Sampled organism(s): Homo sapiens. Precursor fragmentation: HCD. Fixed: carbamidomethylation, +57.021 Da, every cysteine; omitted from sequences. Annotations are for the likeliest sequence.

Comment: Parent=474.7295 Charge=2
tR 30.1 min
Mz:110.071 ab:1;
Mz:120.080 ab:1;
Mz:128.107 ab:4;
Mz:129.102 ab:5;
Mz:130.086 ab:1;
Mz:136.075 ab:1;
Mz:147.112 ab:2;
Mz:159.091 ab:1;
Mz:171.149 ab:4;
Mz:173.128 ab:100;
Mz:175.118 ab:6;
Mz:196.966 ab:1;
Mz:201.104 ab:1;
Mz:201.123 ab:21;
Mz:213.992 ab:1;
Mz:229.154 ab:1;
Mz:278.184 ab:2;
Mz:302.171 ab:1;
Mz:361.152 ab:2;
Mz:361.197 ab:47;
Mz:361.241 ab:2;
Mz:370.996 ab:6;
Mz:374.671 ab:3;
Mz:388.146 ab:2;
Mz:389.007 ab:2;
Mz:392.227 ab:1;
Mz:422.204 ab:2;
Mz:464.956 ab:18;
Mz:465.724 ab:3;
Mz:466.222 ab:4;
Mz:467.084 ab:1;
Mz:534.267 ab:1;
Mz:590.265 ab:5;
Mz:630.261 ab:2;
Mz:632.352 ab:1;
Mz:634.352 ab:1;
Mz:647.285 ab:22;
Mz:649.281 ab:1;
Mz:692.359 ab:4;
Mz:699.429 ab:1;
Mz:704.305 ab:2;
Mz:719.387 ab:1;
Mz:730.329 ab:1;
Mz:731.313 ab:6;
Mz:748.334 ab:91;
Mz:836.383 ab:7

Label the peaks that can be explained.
{"imm(W)": 159.09, "a2": 173.13, "y1": 175.12, "b2": 201.12, "b3": 302.17, "y2": 361.20, "y6(2+)": 374.67, "internal TGND": 388.15, "y7-H2O(2+)": 422.20, "parent-H2O(2+)": 465.72, "parent-H2O(2+) 13C": 466.22, "y4": 590.27, "y5-NH3": 630.26, "y5": 647.29, "y6-H2O": 730.33, "y6-NH3": 731.31, "y6": 748.33}

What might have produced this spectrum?
1) SITGNDWR [0.98]

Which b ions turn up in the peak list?
b2 and b3.

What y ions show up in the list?
y1, y2, y4, y5 and y6.